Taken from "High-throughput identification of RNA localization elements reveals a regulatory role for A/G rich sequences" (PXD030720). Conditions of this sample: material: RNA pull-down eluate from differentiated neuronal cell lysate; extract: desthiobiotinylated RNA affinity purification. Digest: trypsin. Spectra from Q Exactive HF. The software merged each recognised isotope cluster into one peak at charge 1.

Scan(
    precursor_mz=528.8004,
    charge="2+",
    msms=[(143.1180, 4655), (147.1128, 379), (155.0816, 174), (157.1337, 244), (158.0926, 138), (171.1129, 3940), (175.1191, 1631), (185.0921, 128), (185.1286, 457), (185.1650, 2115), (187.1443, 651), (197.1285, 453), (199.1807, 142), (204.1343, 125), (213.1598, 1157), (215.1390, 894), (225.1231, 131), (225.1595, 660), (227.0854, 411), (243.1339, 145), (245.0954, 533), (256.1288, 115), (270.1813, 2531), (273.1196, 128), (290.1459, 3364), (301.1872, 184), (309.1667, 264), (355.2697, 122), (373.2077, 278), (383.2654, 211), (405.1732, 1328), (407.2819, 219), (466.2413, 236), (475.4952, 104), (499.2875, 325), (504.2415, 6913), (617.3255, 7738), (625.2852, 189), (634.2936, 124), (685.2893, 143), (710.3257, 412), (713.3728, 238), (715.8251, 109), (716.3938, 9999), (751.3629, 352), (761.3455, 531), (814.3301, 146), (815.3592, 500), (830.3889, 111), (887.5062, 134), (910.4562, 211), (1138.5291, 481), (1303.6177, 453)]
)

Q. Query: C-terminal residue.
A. R, that is, arginine.

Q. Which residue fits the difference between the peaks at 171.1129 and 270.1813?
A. gap=99.0684; residue=valine (V); residue mass=99.0684

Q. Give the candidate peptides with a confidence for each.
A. IGVAVQQWR
Probability correct: 90%
Other possibilities: none close

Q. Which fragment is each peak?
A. 143.1180 a2, 158.0926 y1-NH3, 171.1129 b2, 175.1191 y1, 270.1813 b3, 309.1667 y4++, 617.3255 y4, 716.3938 y5

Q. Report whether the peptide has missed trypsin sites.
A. Missed cleavages: none.

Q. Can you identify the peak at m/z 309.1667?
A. For m/z 309.1667, the assignment is y4++: the last 4 residues (QQWR), charge 2+.

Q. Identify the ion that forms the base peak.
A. The peak at m/z 716.3938 is the ion y5, which here means the last 5 residues (VQQWR), charge 1+.